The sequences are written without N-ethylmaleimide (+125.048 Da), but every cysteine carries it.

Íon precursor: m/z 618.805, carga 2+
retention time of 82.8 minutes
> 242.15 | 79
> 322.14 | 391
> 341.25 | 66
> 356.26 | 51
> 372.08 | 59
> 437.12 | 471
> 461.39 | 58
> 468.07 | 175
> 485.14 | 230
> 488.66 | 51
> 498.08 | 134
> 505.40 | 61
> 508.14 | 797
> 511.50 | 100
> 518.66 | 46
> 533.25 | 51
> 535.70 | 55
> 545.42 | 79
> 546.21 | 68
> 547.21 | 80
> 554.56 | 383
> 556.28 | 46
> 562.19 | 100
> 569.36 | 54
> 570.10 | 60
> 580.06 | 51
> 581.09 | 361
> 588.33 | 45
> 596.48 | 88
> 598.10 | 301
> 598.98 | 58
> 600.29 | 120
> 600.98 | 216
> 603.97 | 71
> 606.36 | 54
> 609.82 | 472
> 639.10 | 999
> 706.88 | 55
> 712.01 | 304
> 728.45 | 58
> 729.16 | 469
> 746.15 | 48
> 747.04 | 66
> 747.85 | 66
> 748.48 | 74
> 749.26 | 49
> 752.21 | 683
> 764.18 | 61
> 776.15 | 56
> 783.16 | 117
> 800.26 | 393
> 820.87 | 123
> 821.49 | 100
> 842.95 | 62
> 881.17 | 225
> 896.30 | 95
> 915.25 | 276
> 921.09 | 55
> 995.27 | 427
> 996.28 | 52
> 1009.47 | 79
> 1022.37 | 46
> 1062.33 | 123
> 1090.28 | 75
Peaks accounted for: 639.10 [y5+], 508.14 [y4+], 752.21 [y6+], 609.82 [p-H2O++], 437.12 [y3+], 729.16 [b7+], 995.27 [y8+], 800.26 [b8+], 322.14 [y2+], 554.56 [y9++], 598.10 [b6+], 915.25 [b9+], 485.14 [b5+], 881.17 [y7+], 468.07 [b5-NH3+], 498.08 [y8++], 1062.33 [b10+], 783.16 [b8-NH3+], 242.15 [b3+], 598.98 [b6+ isotope], 996.28 [y8+ isotope], 580.06 [b6-H2O+]
Interpretation: GAINELMADFR
Posterior probability: 0.99
Molecular formula: C53H85N15O17S | Theoretical neutral mass: 1235.5969 Da | Explained intensity: 68% | Bonds covered: 9 of 10 | Precursor neutral mass: 1235.595 Da | Order not shown by the fragments: G1-A2

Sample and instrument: enzyme=trypsin. Fragmentation: CID; instrument: Orbitrap Fusion Lumos. Low-resolution MS/MS; allow 0.5 m/z on fragment masses.